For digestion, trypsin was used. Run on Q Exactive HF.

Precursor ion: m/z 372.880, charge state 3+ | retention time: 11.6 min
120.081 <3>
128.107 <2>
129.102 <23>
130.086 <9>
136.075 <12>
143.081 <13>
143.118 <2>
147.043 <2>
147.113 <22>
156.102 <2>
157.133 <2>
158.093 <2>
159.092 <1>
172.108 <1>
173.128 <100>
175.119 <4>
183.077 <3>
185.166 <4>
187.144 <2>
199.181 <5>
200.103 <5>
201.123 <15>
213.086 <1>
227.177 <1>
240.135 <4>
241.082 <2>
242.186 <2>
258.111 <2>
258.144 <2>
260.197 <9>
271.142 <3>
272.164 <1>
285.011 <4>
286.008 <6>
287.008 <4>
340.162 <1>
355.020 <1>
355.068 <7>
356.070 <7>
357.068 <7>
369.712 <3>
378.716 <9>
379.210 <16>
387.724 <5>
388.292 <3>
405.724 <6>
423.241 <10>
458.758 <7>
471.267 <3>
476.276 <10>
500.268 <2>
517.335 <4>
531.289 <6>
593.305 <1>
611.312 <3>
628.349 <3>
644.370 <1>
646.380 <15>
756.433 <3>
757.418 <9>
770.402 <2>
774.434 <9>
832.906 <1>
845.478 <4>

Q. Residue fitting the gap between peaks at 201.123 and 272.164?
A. The gap comes to 71.041. The residue that fits is alanine (A), residue mass 71.037.

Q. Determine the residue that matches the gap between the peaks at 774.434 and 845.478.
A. The distance between the peaks is 71.044, which fits the residue mass of alanine (A), 71.037.

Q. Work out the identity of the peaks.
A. 147.113 = y1 | 260.197 = y2 | 388.292 = y3 | 517.335 = y4 | 646.380 = y5 | 774.434 = y6 | 387.724 = y6^2+ | 845.478 = y7 | 423.241 = y7^2+ | 458.758 = y8^2+ | 201.123 = b2 | 272.164 = b3 | 129.102 = y1-18 | 130.086 = y1-17 | 242.186 = y2-18 | 756.433 = y6-18 | 757.418 = y6-17 | 378.716 = y6-18^2+ | 379.210 = y6-17^2+ | 173.128 = a2 | 143.081 = internal AA | 172.108 = internal AQ-28 | 200.103 = internal AQ | 240.135 = internal EK-18 | 258.111 = internal QE | 258.144 = internal EK | 271.142 = internal AAQ | 500.268 = internal EEKI

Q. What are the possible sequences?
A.
1. SLAAQEEKIK 0.99

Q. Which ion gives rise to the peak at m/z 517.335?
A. The signal at m/z 517.335 corresponds to y4, namely the last 4 residues (EKIK), charge 1+.

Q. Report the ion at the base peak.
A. That peak, m/z 173.128, is a2: the first 2 residues (SL), charge 1+, minus CO.